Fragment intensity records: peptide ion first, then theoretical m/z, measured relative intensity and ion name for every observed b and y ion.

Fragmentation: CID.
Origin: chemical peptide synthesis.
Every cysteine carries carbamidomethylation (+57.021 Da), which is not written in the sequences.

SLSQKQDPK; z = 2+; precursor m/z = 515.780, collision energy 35
147.113	6	y1
201.123	14	b2
244.129	463	y4^2+
244.166	463	y2
288.155	5	b3
308.177	2	y5^2+
359.193	6	y3
372.206	12	y6^2+
394.201	3	b7^2+
415.722	57	y7^2+
416.214	57	b4
442.727	10	b8^2+
472.264	11	y8^2+
487.251	26	y4
544.309	14	b5
615.346	13	y5
672.367	11	b6
743.405	10	y6
787.394	999	b7
830.437	32	y7
884.447	10	b8
943.521	1	y8

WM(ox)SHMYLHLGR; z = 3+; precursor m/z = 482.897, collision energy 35
173.116	18	y3^2+
175.119	87	y1
232.140	143	y2
241.645	351	y4^2+
298.187	229	y5^2+
334.122	155	b2
345.130	574	b5^2+
345.224	574	y3
379.719	87	y6^2+
421.154	52	b3
426.662	233	b6^2+
445.239	294	y7^2+
482.283	19	y4
483.204	11	b7^2+
513.769	149	y8^2+
551.734	235	b8^2+
557.285	999	y9^2+
558.213	567	b4
595.367	422	y5
608.276	185	b9^2+
630.802	312	y10^2+
636.786	41	b10^2+
689.253	80	b5
758.431	85	y6
852.317	68	b6
889.471	68	y7
965.401	51	b7
1026.530	1	y8
1102.460	1	b8
1113.562	2	y9

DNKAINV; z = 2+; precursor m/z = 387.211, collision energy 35
118.086	139	y1
215.108	155	b4^2+
230.077	141	b2
232.129	761	y2
271.650	12	b5^2+
328.672	313	b6^2+
329.698	64	y6^2+
345.213	110	y3
358.172	151	b3
416.250	63	y4
429.209	94	b4
542.293	999	b5
544.345	304	y5
656.336	655	b6
658.388	108	y6

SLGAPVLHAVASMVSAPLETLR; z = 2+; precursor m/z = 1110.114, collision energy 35
329.182	9	b4
389.251	55	y3
426.235	20	b5
518.293	100	y4
525.303	62	b6
552.314	18	b12^2+
602.324	44	y11^2+
631.377	19	y5
638.387	55	b7
667.368	34	b14^2+
687.376	65	y13^2+
728.430	689	y6
746.403	32	b16^2+
775.446	320	b8
791.424	206	y15^2+
799.467	370	y7
846.483	450	b9
851.471	38	b18^2+
886.499	750	y8
945.552	999	b10
946.027	999	y18^2+
966.517	232	b20^2+
981.546	180	y19^2+
985.568	430	y9
1010.056	482	y20^2+
1016.589	619	b11
1066.598	390	y21^2+
1103.621	57	b12
1116.608	361	y10
1203.640	560	y11
1234.661	287	b13
1274.677	877	y12
1333.730	524	b14
1373.746	874	y13
1420.762	225	b15
1444.783	908	y14
1491.799	425	b16
1581.842	793	y15
1588.852	21	b17
1694.926	294	y16
1701.936	34	b18
1793.994	46	y17
1830.978	76	b19
1891.047	81	y18
1932.026	18	b20

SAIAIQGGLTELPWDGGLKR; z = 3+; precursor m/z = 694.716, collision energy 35
237.163	4	y4^2+
265.674	15	y5^2+
272.160	65	b3
303.214	6	y2
323.188	10	y6^2+
343.198	105	b4
416.227	12	y7^2+
416.298	12	y3
456.282	106	b5
464.754	61	y8^2+
473.319	14	y4
521.296	41	y9^2+
530.341	57	y5
584.340	83	b6
636.341	134	y11^2+
641.362	36	b7
645.368	43	y6
698.383	1	b8
721.394	145	y13^2+
749.904	660	y14^2+
811.467	25	b9
813.934	873	y15^2+
831.447	20	y7
870.476	725	y16^2+
905.994	999	y17^2+
912.515	31	b10
928.500	72	y8
954.515	14	b19^2+
962.536	211	y18^2+
998.055	6	y19^2+
1041.557	18	b11
1041.584	18	y9
1154.642	13	b12
1170.627	6	y10
1251.694	3	b13
1271.674	8	y11
1384.758	1	y12
1437.774	2	b14
1441.780	1	y13
1626.860	1	y15

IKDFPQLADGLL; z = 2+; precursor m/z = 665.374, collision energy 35
242.186	71	b2
245.186	58	y2
302.207	39	y3
357.213	91	b3
365.200	8	b6^2+
417.234	371	y4
457.261	14	b8^2+
488.271	556	y5
504.282	556	b4
514.774	31	b9^2+
543.285	115	b10^2+
599.827	361	b11^2+
601.334	404	b5
601.356	404	y6
608.832	85	y11^2+
729.393	420	b6
729.414	420	y7
826.467	999	y8
842.477	563	b7
913.514	986	b8
973.535	99	y9
1028.541	332	b9
1085.563	395	b10
1088.562	162	y10
1198.647	71	b11
1216.657	25	y11

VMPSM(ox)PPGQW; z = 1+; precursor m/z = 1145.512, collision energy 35
390.177	1	y3
487.230	20	y4
562.236	6	b5
584.283	750	y5
659.289	11	b6
731.318	59	y6
756.342	2	b7
813.363	15	b8
818.350	4	y7
915.403	999	y8
941.422	180	b9
1046.443	13	y9

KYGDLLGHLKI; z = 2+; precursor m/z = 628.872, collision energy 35
260.197	154	y2
284.184	11	y5^2+
289.153	2	b5^2+
292.166	43	b2
349.187	16	b3
373.281	85	y3
374.205	18	b7^2+
397.268	24	y7^2+
442.735	170	b8^2+
464.214	175	b4
483.293	25	y9^2+
499.277	253	b9^2+
510.340	50	y4
563.324	999	b10^2+
564.824	278	y10^2+
567.361	185	y5
577.298	48	b5
680.445	79	y6
690.382	119	b6
747.404	58	b7
793.529	258	y7
884.462	210	b8
908.556	29	y8
965.578	260	y9
997.547	541	b9
1125.641	15	b10
1128.641	327	y10

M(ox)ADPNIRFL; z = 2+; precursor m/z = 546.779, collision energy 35
219.080	292	b2
279.170	71	y2
334.107	377	b3
380.229	47	y6^2+
407.697	53	b7^2+
431.159	23	b4
435.271	290	y3
437.743	37	y7^2+
481.232	406	b8^2+
658.286	174	b6
662.398	26	y5
759.451	999	y6
814.388	90	b7
874.478	285	y7
945.515	18	y8
961.456	18	b8

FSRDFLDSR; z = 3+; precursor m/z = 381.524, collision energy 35
175.119	33	y1
189.093	23	y3^2+
196.108	1	b3^2+
235.108	42	b2
245.635	71	y4^2+
253.622	64	b4^2+
262.151	999	y2
319.169	20	y5^2+
327.156	87	b5^2+
377.178	99	y3
391.209	22	b3
441.211	140	b7^2+
454.733	124	y7^2+
484.727	4	b8^2+
490.262	142	y4
498.249	318	y8^2+
506.236	78	b4
637.330	24	y5
653.304	120	b5
752.357	1	y6
766.388	17	b6

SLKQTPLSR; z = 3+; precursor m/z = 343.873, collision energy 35
175.119	17	y1
201.123	126	b2
229.142	6	b4^2+
236.648	558	y4^2+
262.151	162	y2
279.666	279	b5^2+
287.171	21	y5^2+
328.192	70	b6^2+
329.218	999	b3
375.235	170	y3
384.734	93	b7^2+
415.248	223	y7^2+
428.250	4	b8^2+
457.277	39	b4
472.288	448	y4
558.325	191	b5
573.336	3	y5
655.377	1	b6
701.394	1	y6

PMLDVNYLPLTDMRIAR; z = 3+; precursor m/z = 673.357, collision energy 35
229.101	88	b2
246.156	9	y2
258.174	9	y4^2+
323.694	100	y5^2+
342.185	54	b3
359.240	9	y3
457.212	102	b4
488.274	4	y8^2+
515.341	12	y4
536.800	139	y9^2+
556.280	85	b5
593.342	126	y10^2+
646.382	101	y5
731.895	362	y12^2+
761.409	45	y6
781.430	261	y13^2+
833.386	714	b7
838.943	430	y14^2+
862.456	17	y7
886.957	17	b15^2+
895.485	999	y15^2+
922.476	14	b16^2+
946.470	137	b8
961.005	186	y16^2+
975.540	5	y8
1043.523	8	b9
1072.593	15	y9
1156.607	3	b10
1257.655	1	b11
1348.741	2	y11

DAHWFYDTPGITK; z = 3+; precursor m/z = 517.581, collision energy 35
147.113	12	y1
162.569	1	b3^2+
181.126	10	y3^2+
187.071	27	b2
248.160	168	y2
255.608	3	b4^2+
258.163	475	y5^2+
308.687	247	y6^2+
324.130	118	b3
329.143	73	b5^2+
361.245	35	y3
366.200	113	y7^2+
410.674	999	b6^2+
418.266	196	y4
447.732	240	y8^2+
468.188	614	b7^2+
510.210	347	b4
515.319	7	y5
518.712	1	b8^2+
521.266	1	y9^2+
567.238	41	b9^2+
595.749	13	b10^2+
614.306	18	y10^2+
616.366	421	y6
652.291	121	b11^2+
657.278	920	b5
702.815	177	b12^2+
718.354	9	y12^2+
731.393	804	y7
820.341	380	b6
894.457	56	y8
935.368	140	b7
1036.416	155	b8
1041.525	1	y9
1133.469	1	b9
1190.490	4	b10